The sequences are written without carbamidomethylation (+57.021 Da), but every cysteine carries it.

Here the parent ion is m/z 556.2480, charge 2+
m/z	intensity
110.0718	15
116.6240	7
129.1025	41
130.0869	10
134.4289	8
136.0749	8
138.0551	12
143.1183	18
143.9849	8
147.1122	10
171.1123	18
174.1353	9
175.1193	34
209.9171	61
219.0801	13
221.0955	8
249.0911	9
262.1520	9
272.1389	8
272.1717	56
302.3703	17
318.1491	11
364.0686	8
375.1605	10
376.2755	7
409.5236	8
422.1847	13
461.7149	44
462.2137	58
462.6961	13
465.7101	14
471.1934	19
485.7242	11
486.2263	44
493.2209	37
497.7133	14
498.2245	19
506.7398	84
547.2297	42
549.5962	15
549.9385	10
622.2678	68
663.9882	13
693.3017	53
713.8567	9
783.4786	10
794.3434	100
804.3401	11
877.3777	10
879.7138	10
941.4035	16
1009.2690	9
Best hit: VAM(ox)TAEACSR
Conf.: firm, 99%
Modified residues: oxidation on M3
Calculated monoisotopic mass: 1110.4798 Da
Matched intensity: 34%
Bond coverage: 8 of 9
Measured neutral mass: 1110.481 Da
Residues the ladder does not order: V1-A2
Annotated peaks: 175.1193 [y1], 262.1520 [y2], 422.1847 [y3], 493.2209 [y4], 622.2678 [y5], 693.3017 [y6], 794.3434 [y7], 471.1934 [y8 2+], 171.1123 [b2], 318.1491 [b3], 497.7133 [y9-H2O 2+], 143.1183 [a2]

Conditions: The sample originates from Homo sapiens. Cleaved with trypsin. The fragmentation method was HCD.